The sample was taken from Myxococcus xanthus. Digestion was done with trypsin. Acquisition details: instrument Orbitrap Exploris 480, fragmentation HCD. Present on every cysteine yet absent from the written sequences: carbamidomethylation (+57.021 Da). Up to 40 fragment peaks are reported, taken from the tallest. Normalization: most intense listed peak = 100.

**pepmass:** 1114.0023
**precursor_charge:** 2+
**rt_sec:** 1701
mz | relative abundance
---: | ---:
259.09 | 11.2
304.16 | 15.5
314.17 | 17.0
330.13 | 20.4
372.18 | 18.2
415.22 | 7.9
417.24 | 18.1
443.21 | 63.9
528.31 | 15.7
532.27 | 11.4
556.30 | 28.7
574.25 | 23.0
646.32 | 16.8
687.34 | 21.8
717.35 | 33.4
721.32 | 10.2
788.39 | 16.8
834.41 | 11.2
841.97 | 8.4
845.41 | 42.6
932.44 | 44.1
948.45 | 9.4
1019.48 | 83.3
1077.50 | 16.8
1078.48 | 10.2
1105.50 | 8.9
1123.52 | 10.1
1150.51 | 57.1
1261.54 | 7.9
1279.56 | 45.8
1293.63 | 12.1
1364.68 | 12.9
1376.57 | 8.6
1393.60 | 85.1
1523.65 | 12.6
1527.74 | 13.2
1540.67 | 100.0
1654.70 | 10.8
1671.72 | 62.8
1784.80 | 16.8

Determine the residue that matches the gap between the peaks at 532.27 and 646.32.
The distance between the peaks is 114.05, which fits the residue mass of asparagine (N), 114.04.

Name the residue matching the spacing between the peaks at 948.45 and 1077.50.
Observed 129.05, residue mass 129.04, matched to glutamate (E).

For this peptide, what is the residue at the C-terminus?
It is arginine (R).

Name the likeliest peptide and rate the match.
#1 IAEELMFNEMSSGAANDIER, probability 0.99

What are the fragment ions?
1540.67	y14
1393.60	y13
1019.48	y10
443.21	b4
1671.72	y15
1150.51	y11
1279.56	y12
932.44	y9
845.41	y8
717.35	y6
556.30	b5
687.34	b6
330.13	int AEE
372.18	int EEL
417.24	y3
314.17	b3
1077.50	b9
646.32	y5
1784.80	y16
788.39	y7
528.31	a5
304.16	y2
1523.65	y14-NH3
532.27	y4
834.41	b7
259.09	int EE
1654.70	y15-NH3
948.45	b8
1105.50	prec-NH3^2
1376.57	y13-NH3
415.22	a4
1261.54	y12-H2O